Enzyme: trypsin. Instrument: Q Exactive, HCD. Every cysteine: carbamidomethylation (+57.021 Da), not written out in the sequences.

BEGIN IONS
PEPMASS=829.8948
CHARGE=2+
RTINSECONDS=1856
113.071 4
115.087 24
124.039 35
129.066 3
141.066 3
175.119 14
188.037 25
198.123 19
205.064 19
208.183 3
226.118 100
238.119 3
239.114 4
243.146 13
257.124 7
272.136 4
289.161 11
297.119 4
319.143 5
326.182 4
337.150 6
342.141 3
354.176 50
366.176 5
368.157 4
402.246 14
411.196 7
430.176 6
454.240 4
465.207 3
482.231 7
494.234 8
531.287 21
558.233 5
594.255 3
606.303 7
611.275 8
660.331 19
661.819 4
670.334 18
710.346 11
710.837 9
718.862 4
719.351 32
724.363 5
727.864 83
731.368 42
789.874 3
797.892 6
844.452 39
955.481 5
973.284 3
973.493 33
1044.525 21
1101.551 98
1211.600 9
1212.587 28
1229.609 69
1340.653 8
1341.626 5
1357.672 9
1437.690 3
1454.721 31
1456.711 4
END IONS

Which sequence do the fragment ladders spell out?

Precursor record: m/z 829.8948 | charge 2+ | neutral mass 1657.775 Da.

Take water plus a proton (19.018) as the start and read the y series from the C-terminus:
y1 175.119: +156.101 = R
y2 289.161: +114.042 = N
y3 402.246: +113.085 = L/I
y4 531.287: +129.041 = E
y5 660.331: +129.044 = E
y6 731.368: +71.037 = A
y7 844.452: +113.084 = L/I
y8 973.493: +129.041 = E
y9 1044.525: +71.032 = A
y10 1101.551: +57.026 = G
y11 1229.609: +128.058 = Q
y12 1357.672: +128.063 = Q
y13 1454.721: +97.049 = P
Between the last y ion and the whole peptide (MH+): 204.06 = a gap that could be G + M(+15.99)

b series, N-terminal residue first, counted from a proton (1.007):
b2 205.064: +204.057 = a gap that could be G + M(+15.99)
b4 430.176: +225.112 = a gap that could be P + Q
b5 558.233: +128.057 = Q

Together the steps give [204.057]PQQGAELAEELNR, with each open stretch written as its mass. I and L are not distinguished.

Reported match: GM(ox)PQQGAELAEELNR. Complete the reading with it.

204.057 = GM(ox) (calculated 204.057)
The peptide's calculated mass is 1657.773 Da.

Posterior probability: 99%
Interpreted peaks:
m/z 129.066: GA internal
m/z 141.066: b2-CH4SO
m/z 175.119: y1
m/z 198.123: PQ-CO internal
m/z 205.064: b2
m/z 226.118: PQ internal
m/z 238.119: b3-CH4SO
m/z 257.124: QQ internal
m/z 272.136: y2-NH3
m/z 289.161: y2
m/z 354.176: PQQ internal
m/z 366.176: b4-CH4SO
m/z 402.246: y3
m/z 411.196: PQQG internal
m/z 430.176: b4
m/z 494.234: b5-CH4SO
m/z 531.287: y4
m/z 558.233: b5
m/z 606.303: y11-H2O++
m/z 611.275: PQQGAE internal
m/z 660.331: y5
m/z 670.334: y12-H2O++
m/z 718.862: y13-H2O++
m/z 719.351: y13-NH3++
m/z 727.864: y13++
m/z 731.368: y6
m/z 797.892: precursor-CH4SO++
m/z 844.452: y7
m/z 955.481: y8-H2O
m/z 973.493: y8
m/z 1044.525: y9
m/z 1101.551: y10
m/z 1211.600: y11-H2O
m/z 1212.587: y11-NH3
m/z 1229.609: y11
m/z 1340.653: y12-NH3
m/z 1357.672: y12
m/z 1437.690: y13-NH3
m/z 1454.721: y13